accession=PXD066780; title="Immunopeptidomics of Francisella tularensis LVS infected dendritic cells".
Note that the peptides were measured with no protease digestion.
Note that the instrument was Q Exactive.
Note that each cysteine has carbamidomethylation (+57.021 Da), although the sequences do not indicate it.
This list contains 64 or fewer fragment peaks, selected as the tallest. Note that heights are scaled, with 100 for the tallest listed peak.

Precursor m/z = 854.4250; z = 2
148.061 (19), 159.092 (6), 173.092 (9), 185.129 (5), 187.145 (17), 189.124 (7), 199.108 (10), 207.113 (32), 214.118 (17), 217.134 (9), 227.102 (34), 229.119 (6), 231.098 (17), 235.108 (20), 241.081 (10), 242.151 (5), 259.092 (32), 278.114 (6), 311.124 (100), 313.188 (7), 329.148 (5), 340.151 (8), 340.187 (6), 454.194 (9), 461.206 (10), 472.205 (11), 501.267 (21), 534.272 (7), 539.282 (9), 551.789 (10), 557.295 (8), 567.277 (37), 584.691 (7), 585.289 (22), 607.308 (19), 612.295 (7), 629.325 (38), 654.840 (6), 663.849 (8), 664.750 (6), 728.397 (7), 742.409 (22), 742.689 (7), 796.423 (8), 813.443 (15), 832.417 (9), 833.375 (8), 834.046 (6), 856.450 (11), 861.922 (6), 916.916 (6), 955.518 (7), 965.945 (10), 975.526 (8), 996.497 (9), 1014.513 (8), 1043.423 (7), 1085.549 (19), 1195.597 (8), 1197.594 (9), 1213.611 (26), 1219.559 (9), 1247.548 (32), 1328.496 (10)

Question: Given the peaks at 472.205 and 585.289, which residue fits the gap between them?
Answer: The match is leucine or isoleucine (L/I): gap 113.084, residue mass 113.084.

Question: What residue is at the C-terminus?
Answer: Glutamate [E].

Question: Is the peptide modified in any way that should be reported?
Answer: No, nothing to report.

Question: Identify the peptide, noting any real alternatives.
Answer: EEVNIKTAEAQLAYE
ID confidence: very high, 99%

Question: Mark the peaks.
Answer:
* 148.061 = y1
* 173.092 = internal-TA
* 185.129 = internal-LA
* 207.113 = internal-AY-CO
* 214.118 = internal-VN
* 229.119 = internal-EV
* 231.098 = a2
* 235.108 = internal-AY
* 241.081 = b2-H2O
* 242.151 = internal-QL
* 259.092 = b2
* 311.124 = y2
* 313.188 = internal-AQL
* 329.148 = internal-EAQ
* 340.151 = b3-H2O
* 454.194 = b4-H2O
* 472.205 = b4
* 534.272 = b10-H2O^2
* 557.295 = a5
* 567.277 = b5-H2O
* 585.289 = b5
* 607.308 = b11^2
* 654.840 = b12-H2O^2
* 663.849 = b12^2
* 796.423 = b7-H2O
* 996.497 = b9-H2O
* 1014.513 = b9
* 1085.549 = b10
* 1195.597 = b11-H2O
* 1213.611 = b11

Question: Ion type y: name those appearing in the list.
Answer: y1 and y2.